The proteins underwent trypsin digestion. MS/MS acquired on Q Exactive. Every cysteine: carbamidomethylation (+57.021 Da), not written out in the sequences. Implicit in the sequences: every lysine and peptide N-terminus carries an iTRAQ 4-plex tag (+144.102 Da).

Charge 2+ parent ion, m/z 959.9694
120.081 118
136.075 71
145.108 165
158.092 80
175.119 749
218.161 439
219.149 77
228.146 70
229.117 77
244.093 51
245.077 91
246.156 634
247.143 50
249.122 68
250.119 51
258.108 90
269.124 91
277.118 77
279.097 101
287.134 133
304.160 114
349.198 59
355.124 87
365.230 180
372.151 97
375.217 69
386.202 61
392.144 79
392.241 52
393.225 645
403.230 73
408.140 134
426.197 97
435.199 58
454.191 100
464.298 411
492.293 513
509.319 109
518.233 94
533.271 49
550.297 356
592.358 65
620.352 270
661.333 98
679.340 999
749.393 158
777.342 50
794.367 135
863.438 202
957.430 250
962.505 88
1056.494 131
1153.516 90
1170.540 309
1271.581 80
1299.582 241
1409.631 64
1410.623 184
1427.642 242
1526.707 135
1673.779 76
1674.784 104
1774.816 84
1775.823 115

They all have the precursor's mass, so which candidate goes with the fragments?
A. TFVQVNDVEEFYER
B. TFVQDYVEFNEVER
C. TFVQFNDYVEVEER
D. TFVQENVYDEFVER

Option D, TFVQENVYDEFVER.

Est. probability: 99%
Ion assignments:
175.119	y1
304.160	y2
403.230	y3
550.297	y4
679.340	y5
794.367	y6
957.430	y7
1056.494	y8
1170.540	y9
1299.582	y10
1427.642	y11
1526.707	y12
1673.779	y13
246.156	b1
393.225	b2
492.293	b3
620.352	b4
749.393	b5
863.438	b6
962.505	b7
158.092	y1-NH3
287.134	y2-NH3
386.202	y3-NH3
533.271	y4-NH3
661.333	y5-H2O
777.342	y6-NH3
1153.516	y9-NH3
1409.631	y11-H2O
1410.623	y11-NH3
375.217	b2-H2O
218.161	a1
365.230	a2
464.298	a3
592.358	a4
219.149	internal-FV-CO
229.117	internal-VE
244.093	internal-EN
245.077	internal-DE
247.143	internal-FV
249.122	internal-EF-CO
258.108	internal-QE
277.118	internal-EF
279.097	internal-YD
372.151	internal-QEN
392.144	internal-DEF
408.140	internal-YDE
120.081	immonium F
136.075	immonium Y
145.108	tag ion
1674.784	y13+i